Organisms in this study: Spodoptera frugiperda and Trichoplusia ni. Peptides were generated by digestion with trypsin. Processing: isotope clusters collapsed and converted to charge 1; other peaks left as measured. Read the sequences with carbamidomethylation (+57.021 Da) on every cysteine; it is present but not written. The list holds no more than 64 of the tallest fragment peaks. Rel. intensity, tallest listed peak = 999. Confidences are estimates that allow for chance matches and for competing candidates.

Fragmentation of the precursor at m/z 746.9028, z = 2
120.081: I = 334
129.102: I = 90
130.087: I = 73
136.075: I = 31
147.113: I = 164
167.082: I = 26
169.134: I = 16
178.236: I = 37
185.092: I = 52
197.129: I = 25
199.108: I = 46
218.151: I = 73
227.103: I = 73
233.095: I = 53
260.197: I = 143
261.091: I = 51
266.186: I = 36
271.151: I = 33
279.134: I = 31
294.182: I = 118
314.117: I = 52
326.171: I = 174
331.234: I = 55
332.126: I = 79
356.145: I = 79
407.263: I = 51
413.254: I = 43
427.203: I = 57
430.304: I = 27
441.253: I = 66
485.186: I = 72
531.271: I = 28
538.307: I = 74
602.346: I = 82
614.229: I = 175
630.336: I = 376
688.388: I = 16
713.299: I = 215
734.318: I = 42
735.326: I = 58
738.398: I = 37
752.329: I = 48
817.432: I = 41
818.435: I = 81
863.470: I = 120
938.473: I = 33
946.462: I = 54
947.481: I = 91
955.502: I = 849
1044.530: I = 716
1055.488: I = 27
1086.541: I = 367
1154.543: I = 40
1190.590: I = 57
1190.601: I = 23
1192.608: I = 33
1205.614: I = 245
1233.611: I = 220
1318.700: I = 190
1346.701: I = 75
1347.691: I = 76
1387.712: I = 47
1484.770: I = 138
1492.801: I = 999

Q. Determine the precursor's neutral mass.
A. 1491.791 Da, from (m/z − 1.00728) × 2.

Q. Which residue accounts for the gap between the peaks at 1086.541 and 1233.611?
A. A residue mass of 147.068, that of phenylalanine (F), matches the observed gap of 147.070.

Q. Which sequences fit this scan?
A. RNPYVPLDMFLK
Confidence: 0.99

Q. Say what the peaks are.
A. {"imm F": 120.08, "y1-H2O": 129.10, "y1-NH3": 130.09, "imm Y": 136.08, "y1": 147.11, "int(VP-CO)": 169.13, "int(VP)": 197.13, "y2": 260.20, "b2": 271.15, "int(PLD)": 326.17, "y3": 407.26, "b4": 531.27, "y4": 538.31, "a5": 602.35, "b5": 630.34, "y7": 863.47, "b8-NH3": 938.47, "b8": 955.50, "b9": 1086.54, "a10": 1205.61, "b10": 1233.61, "y11-H2O": 1318.70, "b11": 1346.70, "precursor": 1492.80}

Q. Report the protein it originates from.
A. La-related protein 7 (LOC113497759, A0A7E5VYS1, Trichoplusia ni), residues 60 to 71.

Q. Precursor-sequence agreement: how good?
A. Since the calculated m/z is 746.9027, the error works out to +0.2 ppm.

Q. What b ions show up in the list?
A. b2, b4, b5, b8, b9, b10 and b11.